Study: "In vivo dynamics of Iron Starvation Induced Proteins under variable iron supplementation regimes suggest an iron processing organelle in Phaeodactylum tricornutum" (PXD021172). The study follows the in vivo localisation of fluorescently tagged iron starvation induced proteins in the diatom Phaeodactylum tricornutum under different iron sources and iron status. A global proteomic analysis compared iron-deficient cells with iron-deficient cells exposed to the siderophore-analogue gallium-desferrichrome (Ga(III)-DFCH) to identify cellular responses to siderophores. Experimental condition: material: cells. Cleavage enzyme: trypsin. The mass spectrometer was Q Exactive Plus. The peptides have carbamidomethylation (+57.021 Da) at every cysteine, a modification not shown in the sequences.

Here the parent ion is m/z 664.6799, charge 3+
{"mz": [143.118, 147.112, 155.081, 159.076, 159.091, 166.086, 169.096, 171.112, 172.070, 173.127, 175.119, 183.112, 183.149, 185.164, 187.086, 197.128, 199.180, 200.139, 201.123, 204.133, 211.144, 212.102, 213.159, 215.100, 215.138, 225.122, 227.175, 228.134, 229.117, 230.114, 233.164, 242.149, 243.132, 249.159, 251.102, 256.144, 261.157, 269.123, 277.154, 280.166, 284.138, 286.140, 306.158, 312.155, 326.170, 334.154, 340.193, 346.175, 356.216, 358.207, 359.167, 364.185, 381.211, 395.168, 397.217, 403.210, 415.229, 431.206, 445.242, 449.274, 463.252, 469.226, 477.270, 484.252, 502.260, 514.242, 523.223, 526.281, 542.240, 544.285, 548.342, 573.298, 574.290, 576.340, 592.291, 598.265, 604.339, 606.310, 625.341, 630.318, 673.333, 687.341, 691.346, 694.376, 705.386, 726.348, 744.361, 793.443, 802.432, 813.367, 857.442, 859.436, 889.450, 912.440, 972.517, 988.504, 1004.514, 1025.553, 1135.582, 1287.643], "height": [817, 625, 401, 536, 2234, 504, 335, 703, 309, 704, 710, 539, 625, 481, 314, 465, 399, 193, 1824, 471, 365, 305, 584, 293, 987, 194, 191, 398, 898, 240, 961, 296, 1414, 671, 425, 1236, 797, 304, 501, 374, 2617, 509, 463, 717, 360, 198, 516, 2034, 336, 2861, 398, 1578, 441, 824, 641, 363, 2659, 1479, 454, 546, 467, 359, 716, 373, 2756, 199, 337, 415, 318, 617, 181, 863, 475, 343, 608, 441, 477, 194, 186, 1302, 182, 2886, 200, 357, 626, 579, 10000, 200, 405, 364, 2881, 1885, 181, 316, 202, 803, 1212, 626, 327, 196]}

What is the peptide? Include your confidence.
* LSYIVEPWFLGGGASGPGGK (prob. 99%)

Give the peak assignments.
mz,ion
744.36,y10+
687.34,y9+
857.44,y11+
358.21,y4+
502.26,y6+
415.23,y5+
284.14,internal-PW
159.09,Imm-W
346.18,b3-H2O+
201.12,b2+
364.19,b3+
431.21,internal-PWF
630.32,y8+
256.14,internal-PW-CO
1004.51,y12+
229.12,internal-VE
573.30,y7+
143.12,internal-LG-CO
988.50,b8+
261.16,y3+
477.27,b4+
173.13,a2+
171.11,internal-LG
249.16,internal-YI-CO
705.39,b6+
147.11,y1+
213.16,internal-IV
726.35,y10-H2O+
449.27,a4+
183.11,b2-H2O+
159.08,internal-AS
277.15,internal-YI
185.16,internal-IV-CO
204.13,y2+
463.25,internal-SYIV
306.16,internal-WF-CO
251.10,internal-SY
802.43,b7+
155.08,internal-GP
228.13,internal-LGG
484.25,y6-H2O+
326.17,internal-VEP
576.34,b5+
1135.58,b9+
172.07,internal-GGG
212.10,internal-GPG
269.12,internal-GPGG
334.15,internal-WF
1287.64,y14+
548.34,a5+

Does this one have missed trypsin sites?
No, none.

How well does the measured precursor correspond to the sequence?
The calculated m/z comes out at 664.6790, for an error of +1.3 ppm.

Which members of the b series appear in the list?
b2, b3, b4, b5, b6, b7, b8 and b9.